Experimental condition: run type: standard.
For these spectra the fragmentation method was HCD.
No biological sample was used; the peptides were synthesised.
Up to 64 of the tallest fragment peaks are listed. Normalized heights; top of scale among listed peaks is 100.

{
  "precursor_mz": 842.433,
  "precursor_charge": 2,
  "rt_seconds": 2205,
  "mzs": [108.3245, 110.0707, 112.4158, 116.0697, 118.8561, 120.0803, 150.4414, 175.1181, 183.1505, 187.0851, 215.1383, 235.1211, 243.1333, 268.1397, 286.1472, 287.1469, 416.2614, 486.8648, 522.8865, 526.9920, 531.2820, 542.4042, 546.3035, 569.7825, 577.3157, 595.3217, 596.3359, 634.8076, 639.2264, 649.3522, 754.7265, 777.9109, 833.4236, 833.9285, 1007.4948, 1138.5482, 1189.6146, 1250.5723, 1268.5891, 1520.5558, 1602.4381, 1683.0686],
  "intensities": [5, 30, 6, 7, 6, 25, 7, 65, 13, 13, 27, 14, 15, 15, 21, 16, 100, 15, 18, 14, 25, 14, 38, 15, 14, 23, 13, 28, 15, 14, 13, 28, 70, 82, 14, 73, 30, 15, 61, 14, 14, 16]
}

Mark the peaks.
immonium H	110.07
immonium F	120.08
y1	175.12
a2	215.14
b2	243.13
y2-NH3	286.15
y3	416.26
y4	531.28
b4	546.30
y9^2	569.78
b10^2	634.81
y12^2	777.91
prec-H2O^2	833.42
prec-NH3^2	833.93
b8-NH3	1007.49
y9	1138.55
b10	1268.59

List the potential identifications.
ELFRPHMIEDIQR (99%)

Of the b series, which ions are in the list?
b2, b4 and b10.

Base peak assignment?
m/z 416.2614 = y3; the last 3 residues (IQR), charge 1+.

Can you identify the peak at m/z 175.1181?
The m/z 175.1181 peak is y1, meaning the last residue (R), charge 1+.